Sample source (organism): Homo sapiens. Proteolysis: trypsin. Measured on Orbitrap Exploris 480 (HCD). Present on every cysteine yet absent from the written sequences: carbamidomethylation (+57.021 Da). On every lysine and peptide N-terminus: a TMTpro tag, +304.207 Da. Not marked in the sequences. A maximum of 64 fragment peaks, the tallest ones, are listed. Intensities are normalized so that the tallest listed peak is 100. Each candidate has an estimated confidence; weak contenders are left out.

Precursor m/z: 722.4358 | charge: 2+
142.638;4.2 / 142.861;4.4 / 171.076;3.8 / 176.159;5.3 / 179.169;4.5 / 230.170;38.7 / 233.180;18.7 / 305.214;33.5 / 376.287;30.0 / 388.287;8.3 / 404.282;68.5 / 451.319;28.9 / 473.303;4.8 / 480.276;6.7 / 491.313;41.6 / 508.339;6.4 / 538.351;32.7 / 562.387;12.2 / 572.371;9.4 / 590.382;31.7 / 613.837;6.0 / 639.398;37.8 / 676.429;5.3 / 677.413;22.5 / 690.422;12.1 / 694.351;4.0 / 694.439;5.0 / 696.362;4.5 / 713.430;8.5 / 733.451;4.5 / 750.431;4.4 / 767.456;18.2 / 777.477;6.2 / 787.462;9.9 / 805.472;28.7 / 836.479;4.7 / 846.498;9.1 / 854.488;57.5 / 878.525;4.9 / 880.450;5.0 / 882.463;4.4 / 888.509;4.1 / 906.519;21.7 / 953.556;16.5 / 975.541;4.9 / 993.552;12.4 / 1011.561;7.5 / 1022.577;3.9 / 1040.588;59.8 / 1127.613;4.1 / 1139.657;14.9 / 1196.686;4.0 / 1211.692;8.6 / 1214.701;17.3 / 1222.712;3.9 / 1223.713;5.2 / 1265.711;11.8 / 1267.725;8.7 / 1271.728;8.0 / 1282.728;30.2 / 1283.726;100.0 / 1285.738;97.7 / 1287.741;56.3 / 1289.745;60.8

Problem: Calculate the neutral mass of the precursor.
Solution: 1442.857 Da, i.e. (m/z − 1.00728) × 2.

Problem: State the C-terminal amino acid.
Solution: Lysine, symbol K.

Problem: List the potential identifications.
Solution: VSVSQTSK 0.99

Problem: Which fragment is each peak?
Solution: [(451.319, "y1+ +K"), (538.351, "y2+ +S"), (639.398, "y3+ +T"), (767.456, "y4+ +Q"), (854.488, "y5+ +S"), (953.556, "y6+ +V"), (1040.588, "y7+ +S"), (404.282, "b1+ +V"), (491.313, "b2+ +S"), (590.382, "b3+ +V"), (677.413, "b4+ +S"), (805.472, "b5+ +Q"), (906.519, "b6+ +T"), (993.552, "b7+ +S"), (750.431, "y4-NH3+"), (836.479, "y5-H2O+"), (1022.577, "y7-H2O+"), (473.303, "b2-H2O+"), (572.371, "b3-H2O+"), (787.462, "b5-H2O+"), (888.509, "b6-H2O+"), (975.541, "b7-H2O+"), (376.287, "a1+"), (562.387, "a3+"), (777.477, "a5+"), (878.525, "a6+"), (713.430, "precursor-H2O++"), (305.214, "tag ion")]

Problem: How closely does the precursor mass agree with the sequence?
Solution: Calculation gives m/z 722.4368, hence an error of -1.3 ppm.